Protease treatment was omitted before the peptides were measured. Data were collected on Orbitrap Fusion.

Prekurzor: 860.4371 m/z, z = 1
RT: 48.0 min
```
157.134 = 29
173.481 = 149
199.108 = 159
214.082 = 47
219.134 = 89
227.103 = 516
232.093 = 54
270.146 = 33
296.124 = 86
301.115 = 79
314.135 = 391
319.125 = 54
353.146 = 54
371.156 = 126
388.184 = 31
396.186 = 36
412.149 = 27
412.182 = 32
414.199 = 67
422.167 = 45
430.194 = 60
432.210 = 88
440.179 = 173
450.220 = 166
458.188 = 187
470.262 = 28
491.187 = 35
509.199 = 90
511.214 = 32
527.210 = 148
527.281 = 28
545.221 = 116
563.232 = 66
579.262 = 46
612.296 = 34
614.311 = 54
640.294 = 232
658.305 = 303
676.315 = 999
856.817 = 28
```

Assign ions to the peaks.
b2 = 227.103; b3 = 314.135; b7 = 658.305; b7-H2O = 640.294; b5 = 458.188; b5-H2O = 440.179; a2 = 199.108; b6-H2O = 527.210; b4 = 371.156; b6 = 545.221; a5 = 430.194; int. SGS = 232.093; int. SGSS = 319.125; b4-H2O = 353.146; int. SGS-H2O = 214.082

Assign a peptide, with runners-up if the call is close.
PESGSSLAL
Confidence: probable
Next best: none

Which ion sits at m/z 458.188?
m/z: 458.188 | Ion: b5 | Description: the first 5 residues (PESGS), charge 1+

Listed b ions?
b2, b3, b4, b5, b6 and b7.